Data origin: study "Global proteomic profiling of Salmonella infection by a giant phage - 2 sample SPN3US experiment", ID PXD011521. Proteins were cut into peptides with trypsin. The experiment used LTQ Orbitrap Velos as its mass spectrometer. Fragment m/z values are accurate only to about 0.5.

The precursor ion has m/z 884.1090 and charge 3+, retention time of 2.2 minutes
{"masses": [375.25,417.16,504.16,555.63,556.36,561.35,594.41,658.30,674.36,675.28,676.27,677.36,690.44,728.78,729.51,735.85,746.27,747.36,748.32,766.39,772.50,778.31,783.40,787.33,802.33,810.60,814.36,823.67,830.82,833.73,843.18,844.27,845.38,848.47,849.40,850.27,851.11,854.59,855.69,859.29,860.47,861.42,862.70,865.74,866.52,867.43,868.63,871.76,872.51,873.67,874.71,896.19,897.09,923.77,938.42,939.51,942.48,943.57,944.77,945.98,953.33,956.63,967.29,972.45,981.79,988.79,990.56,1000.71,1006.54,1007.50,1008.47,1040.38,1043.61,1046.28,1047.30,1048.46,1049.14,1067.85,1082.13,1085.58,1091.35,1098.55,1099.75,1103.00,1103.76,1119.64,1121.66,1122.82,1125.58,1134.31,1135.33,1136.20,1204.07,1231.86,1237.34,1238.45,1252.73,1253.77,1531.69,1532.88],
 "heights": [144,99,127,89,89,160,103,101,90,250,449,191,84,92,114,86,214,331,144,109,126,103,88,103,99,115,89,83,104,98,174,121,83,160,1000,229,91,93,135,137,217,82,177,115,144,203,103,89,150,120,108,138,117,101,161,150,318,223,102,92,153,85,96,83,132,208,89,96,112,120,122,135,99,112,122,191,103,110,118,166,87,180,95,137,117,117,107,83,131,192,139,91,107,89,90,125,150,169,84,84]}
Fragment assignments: y3+ = 375.25; y4+ = 504.16; b5+ = 556.36; y5+ = 561.35; y12++ = 674.36; y6+ = 675.28; y7+ = 746.27; b14++ = 766.39; y14++ = 783.40; y8+ = 859.29; b9-H2O+ = 938.42; b18++ = 988.79; y9+ = 1006.54; b10+ = 1085.58; y20++ = 1098.55; y10+ = 1119.64; y21++ = 1134.31; b23++ = 1252.73; b14+ = 1531.69; b14+ M+1 = 1532.88
Best hit: [+42.0106]-LDIATGETIEFAEVLM[+15.9949]IANGEEVK, 0.75
Observed mass: 2649.305 Da